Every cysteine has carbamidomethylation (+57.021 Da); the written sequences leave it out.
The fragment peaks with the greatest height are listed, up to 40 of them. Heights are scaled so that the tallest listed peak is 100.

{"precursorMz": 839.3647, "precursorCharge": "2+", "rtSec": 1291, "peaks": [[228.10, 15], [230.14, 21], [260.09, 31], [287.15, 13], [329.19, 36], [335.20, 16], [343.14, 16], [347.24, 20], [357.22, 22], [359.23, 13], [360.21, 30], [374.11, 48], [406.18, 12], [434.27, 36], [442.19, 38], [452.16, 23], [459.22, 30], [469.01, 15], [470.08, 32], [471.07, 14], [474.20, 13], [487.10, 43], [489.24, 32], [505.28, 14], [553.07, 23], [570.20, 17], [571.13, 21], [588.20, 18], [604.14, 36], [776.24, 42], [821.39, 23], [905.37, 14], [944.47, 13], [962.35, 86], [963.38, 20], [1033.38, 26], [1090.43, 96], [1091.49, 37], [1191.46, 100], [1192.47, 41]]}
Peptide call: SGDNLTGAGEGDDENVK (secure)
Modifications: none
Formula: C65H104N20O32
Matched intensity: 71%
Bond coverage: 11 of 16
Protein's organism: Bacillus subtilis
Precursor neutral mass: 1676.715 Da
Stretches of unproven order: S1-D3, G11-D12, N15-K17
Marked peaks:
228.10	y2-18
260.09	b3
343.14	y3-17
360.21	y3
374.11	b4
459.22	a5
469.01	b5-18
470.08	b5-17
487.10	b5
489.24	y4
570.20	b6-18
571.13	b6-17
588.20	b6
604.14	y5
776.24	y7
905.37	y8
962.35	y9
963.38	y9 M+1
1033.38	y10
1090.43	y11
1091.49	y11 M+1
1191.46	y12
1192.47	y12 M+1

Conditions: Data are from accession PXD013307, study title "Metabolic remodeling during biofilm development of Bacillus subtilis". Species: Bacillus subtilis subsp. subtilis NCIB 3610 = ATCC 6051 = DSM 10. Sample details: strain: NCIB 3610; material: pellicle biofilm cells; time: 32 h. The enzyme used for digestion was trypsin. Tandem mass spectra were obtained by HCD. Low-resolution MS/MS; allow 0.5 m/z on fragment masses.